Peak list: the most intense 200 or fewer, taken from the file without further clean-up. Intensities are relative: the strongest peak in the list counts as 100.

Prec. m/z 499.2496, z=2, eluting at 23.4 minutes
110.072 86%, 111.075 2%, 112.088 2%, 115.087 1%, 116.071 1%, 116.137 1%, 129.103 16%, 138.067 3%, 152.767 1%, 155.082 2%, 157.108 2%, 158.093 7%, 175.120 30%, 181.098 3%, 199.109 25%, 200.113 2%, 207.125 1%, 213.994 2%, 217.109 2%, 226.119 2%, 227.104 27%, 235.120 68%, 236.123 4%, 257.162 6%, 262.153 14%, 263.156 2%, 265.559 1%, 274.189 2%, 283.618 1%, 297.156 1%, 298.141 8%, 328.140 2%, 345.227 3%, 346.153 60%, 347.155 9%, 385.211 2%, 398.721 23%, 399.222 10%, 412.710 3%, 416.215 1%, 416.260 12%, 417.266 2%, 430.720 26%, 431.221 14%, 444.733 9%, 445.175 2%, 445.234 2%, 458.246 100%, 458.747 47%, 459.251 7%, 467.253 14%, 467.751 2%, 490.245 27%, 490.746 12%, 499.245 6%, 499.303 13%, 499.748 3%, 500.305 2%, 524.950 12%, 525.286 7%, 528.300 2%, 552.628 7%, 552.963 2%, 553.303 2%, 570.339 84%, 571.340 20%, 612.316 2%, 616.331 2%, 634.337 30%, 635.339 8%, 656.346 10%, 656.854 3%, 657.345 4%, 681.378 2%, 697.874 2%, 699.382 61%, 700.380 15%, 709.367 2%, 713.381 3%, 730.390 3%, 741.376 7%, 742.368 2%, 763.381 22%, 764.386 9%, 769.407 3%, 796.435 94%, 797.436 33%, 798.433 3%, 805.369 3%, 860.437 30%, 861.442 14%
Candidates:
- HPEAM(ox)AAVR, 99%
PTMs: oxidation on M5; Precursor mass error: +3.6 ppm; Intensity explained: 75%; Protein: Cytochrome P450 7B1 (CYP7B1, O75881); Protein positions: 311-319; Taxon: Homo sapiens; Measured neutral mass: 996.485 Da; Order taken from the database: A4-M5
Annotation:
- 796.435: y(8)-CH4SO
- 110.072: immonium H
- 570.339: y(6)-CH4SO
- 235.120: b(2)
- 699.382: y(7)-CH4SO
- 346.153: b(3)-H2O
- 797.436: y(8)-CH4SO isotope
- 860.437: y(8)
- 175.120: y(1)
- 634.337: y(6)
- 227.104: PE internal
- 490.245: prec-H2O²⁺
- 430.720: y(8)²⁺
- 199.109: PE-CO internal
- 398.721: y(8)-CH4SO²⁺
- 763.381: y(7)
- 571.340: y(6)-CH4SO isotope
- 700.380: y(7)-CH4SO isotope
- 431.221: y(8)²⁺ isotope
- 467.253: prec-CH4SO²⁺
- 861.442: y(8) isotope
- 499.303: y(5)-CH4SO
- 490.746: prec-H2O²⁺ isotope
- 416.260: y(4)
- 399.222: y(8)-CH4SO²⁺ isotope
- 764.386: y(7) isotope
- 347.155: b(3)-H2O isotope
- 298.141: PEA internal
- 635.339: y(6) isotope
- 158.093: y(1)-NH3
- 257.162: y(2)-NH3
- 236.123: b(2) isotope
- 798.433: y(8)-CH4SO 2nd isotope
- 345.227: y(3)
- 805.369: b(8)-H2O
- 467.751: prec-CH4SO²⁺ isotope
- 112.088: immonium R-NH3
- 500.305: y(5)-CH4SO isotope
- 157.108: y(1)-H2O
- 111.075: immonium H isotope
- 217.109: b(2)-H2O
- 445.175: PEAM(ox) internal
- 200.113: PE-CO internal isotope
- 274.189: y(2)
- 417.266: y(4) isotope
- 207.125: a(2)

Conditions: In terms of species, the sample is from Homo sapiens. Cleavage enzyme: trypsin. Which fragmentation method? HCD.